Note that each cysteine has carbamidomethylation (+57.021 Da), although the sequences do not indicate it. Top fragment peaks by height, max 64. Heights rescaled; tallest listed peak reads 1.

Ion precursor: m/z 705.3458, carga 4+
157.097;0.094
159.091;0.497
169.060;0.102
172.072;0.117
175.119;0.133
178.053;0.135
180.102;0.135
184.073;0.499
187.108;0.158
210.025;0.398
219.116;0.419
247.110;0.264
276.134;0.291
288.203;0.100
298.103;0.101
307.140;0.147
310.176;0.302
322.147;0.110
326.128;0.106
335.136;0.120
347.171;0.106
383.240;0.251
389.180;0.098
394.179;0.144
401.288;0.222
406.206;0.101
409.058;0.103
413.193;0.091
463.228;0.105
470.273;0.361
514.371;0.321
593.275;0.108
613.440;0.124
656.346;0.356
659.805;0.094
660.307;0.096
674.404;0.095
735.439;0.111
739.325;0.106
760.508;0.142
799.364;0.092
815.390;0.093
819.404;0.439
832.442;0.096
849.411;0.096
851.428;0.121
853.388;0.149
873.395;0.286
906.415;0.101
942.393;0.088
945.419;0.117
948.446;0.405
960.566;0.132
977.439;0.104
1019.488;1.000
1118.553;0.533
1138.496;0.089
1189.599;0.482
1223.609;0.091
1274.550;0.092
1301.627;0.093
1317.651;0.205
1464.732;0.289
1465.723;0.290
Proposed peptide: VGGGYGSTQSTIM[Oxidation]VFQAVAEYWSHVK
Assignment confidence: probable
PTMs: oxidation on M13
Precursor mass error: +3.9 ppm
Bond coverage: 11 of 25
Order taken from the database: V1-G2, G3-V14, H24-K26
What each peak is: 157.097: b2 | 159.091: imm. W | 172.072: int GGG | 335.136: int GGGY | 347.171: int FQA | 383.240: y3 | 394.179: int M[Oxidation]VF | 470.273: y4 | 656.346: y5 | 819.404: y6 | 948.446: y7 | 977.439: b11-18 | 1019.488: y8 | 1118.553: y9 | 1189.599: y10 | 1317.651: y11 | 1464.732: y12 | 1465.723: y12 isotope

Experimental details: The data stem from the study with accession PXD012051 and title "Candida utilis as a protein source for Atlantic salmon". The sample material stems from Salmo salar. Experimental condition: material: blood plasma. The protein sample was treated with trypsin for digestion. Instrument of acquisition: Q Exactive.